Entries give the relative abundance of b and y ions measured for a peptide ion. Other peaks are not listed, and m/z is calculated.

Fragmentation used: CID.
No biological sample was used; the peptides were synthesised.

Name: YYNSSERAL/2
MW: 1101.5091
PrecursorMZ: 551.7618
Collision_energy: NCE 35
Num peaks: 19
203.139 27 y2
288.161 2 y5 2+
327.134 300 b2
359.240 71 y3
388.698 25 y7 2+
441.177 128 b3
450.696 27 b7 2+
470.230 52 y8 2+
486.215 161 b8 2+
488.283 144 y4
528.209 126 b4
575.315 229 y5
615.241 23 b5
662.347 338 y6
744.284 17 b6
776.390 999 y7
900.385 80 b7
939.453 47 y8
971.422 32 b8

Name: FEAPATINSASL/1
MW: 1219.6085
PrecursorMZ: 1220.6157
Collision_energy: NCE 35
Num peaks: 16
348.155 25 b3
377.203 2 y4
445.208 4 b4
491.246 21 y5
516.245 11 b5
604.330 35 y6
617.293 37 b6
705.378 89 y7
730.377 318 b7
844.420 105 b8
873.468 999 y9
931.452 151 b9
944.505 518 y10
1002.489 537 b10
1073.547 9 y11
1089.521 319 b11

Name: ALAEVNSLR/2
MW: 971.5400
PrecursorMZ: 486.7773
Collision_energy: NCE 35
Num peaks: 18
175.119 46 y1
185.128 243 b2
245.143 2 y4 2+
256.166 119 b3
288.203 41 y2
359.198 7 y6 2+
375.235 88 y3
385.208 184 b4
394.717 306 y7 2+
451.259 55 y8 2+
489.278 1 y4
588.346 362 y5
598.320 50 b6
685.352 22 b7
717.389 314 y6
788.426 999 y7
798.436 36 b8
901.510 1 y8